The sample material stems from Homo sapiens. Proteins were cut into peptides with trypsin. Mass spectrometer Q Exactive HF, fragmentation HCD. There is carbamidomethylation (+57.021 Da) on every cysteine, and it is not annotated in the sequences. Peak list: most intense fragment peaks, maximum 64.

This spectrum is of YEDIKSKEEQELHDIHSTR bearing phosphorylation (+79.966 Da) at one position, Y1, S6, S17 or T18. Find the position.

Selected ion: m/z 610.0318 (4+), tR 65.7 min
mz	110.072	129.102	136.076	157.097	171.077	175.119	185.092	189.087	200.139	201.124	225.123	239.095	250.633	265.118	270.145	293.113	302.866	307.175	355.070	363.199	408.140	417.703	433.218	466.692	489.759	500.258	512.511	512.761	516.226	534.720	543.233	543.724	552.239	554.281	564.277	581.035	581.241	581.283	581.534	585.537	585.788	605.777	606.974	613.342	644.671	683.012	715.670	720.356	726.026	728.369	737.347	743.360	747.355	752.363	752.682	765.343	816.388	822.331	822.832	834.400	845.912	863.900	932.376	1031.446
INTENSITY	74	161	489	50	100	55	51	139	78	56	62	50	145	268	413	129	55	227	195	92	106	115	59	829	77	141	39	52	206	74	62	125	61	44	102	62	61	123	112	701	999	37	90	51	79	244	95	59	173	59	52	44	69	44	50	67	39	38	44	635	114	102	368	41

The peptide is YEDIKS[Phospho]KEEQELHDIHSTR; the site is S6. Compatible with b(2) at 293.113, b(3) at 408.140 and y(17) 3+ at 715.670: S6. Not compatible: Y1. Looking at y(4) 2+ at 250.633, y(5) 2+ at 307.175 and y(4) at 500.258, the match is with S6, not with S17. The evidence from y(4) 2+ at 250.633, y(5) 2+ at 307.175 and y(4) at 500.258 fits S6 and not T18.

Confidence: 99%
Annotation: immonium H 110.07 | immonium Y 136.08 | y(1) 175.12 | y(4) 2+ 250.63 | a(2) 265.12 | b(2) 293.11 | y(5) 2+ 307.18 | y(3) 363.20 | b(3) 408.14 | y(7) 2+ 433.22 | y(8) 2+ 489.76 | y(4) 500.26 | y(9) 2+ 554.28 | parent-H3PO4 4+ 585.54 | parent-H3PO4 4+ iso1 585.79 | parent-NH3 4+ 605.78 | y(5) 613.34 | y(17) 3+ 715.67 | y(6) 728.37 | y(12) 2+ 747.36 | y(14)-H3PO4 2+ 845.91 | b(14)-H3PO4 2+ 863.90